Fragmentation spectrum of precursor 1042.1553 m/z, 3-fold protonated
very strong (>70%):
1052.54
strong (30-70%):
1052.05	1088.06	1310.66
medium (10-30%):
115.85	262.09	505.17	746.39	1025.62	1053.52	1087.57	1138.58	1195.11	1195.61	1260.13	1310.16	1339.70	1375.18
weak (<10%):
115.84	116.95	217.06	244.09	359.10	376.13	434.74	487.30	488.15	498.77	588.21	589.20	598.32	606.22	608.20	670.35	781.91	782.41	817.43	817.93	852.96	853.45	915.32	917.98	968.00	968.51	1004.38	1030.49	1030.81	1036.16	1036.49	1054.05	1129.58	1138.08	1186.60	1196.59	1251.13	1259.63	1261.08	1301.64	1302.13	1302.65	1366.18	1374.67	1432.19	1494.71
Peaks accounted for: 434.74 y9 2+; 498.77 y10 2+ +Q; 1195.61 y12 +AQ; 598.32 y12 2+; 746.39 y15 2+ +PAQ; 781.91 y16 2+ +A; 817.43 y17 2+ +A; 852.96 y18 2+ +A; 968.00 y20 2+ +TE; 1052.05 y22 2+ +PA; 1087.57 y23 2+ +A; 1138.08 y24 2+ +T; 1195.11 y25 2+ +N; 1259.63 y26 2+ +E; 1310.16 y27 2+ +T; 1374.67 y28 2+ +E; 262.09 b2 +M[+15.9949]N; 376.13 b3 +N; 505.17 b4 +E; 606.22 b5 +T; 1129.58 y24-NH3 2+; 1186.60 y25-NH3 2+; 1251.13 y26-NH3 2+; 1301.64 y27-NH3 2+; 1366.18 y28-NH3 2+; 359.10 b3-NH3; 488.15 b4-NH3; 588.21 b5-H2O; 589.20 b5-NH3; 1004.38 b9-NH3; 1036.16 precursor-NH3 3+; 244.09 internal NE; 782.41 y16 2+ isotope; 817.93 y17 2+ isotope; 968.51 y20 2+ isotope; 1036.49 precursor-NH3 3+ isotope; 1052.54 y22 2+ isotope; 1138.58 y24 2+ isotope; 1260.13 y26 2+ isotope; 1310.66 y27 2+ isotope; 1375.18 y28 2+ isotope
Top hit: M[+15.9949]NNETENTAPATEAAAPAQAQQPATGGRGPR as its M+1 isotope (prob. 0.55); else M[+15.9949]NNETEN[+0.9840]TAPATEAAAPAQAQQPATGGRGPR (prob. 0.30)
Deamidation and a 13C precursor both add about 1 Da.
From protein: Small ribosomal subunit protein uS5 (rpsE, A0A2N8I790)
Location: 1-31
Neutral mass: 3123.444 Da (M+1 peak)

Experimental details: Organism: Akkermansia muciniphila ATCC BAA-835. The sample: strain: MucT (ATCC BAA-835); material: cells; medium: basal medium; treatment: vehicle control; time: 21 h. Enzyme used for proteolysis: trypsin. The fragmentation method was HCD, and the measurements were made on Orbitrap Exploris 480.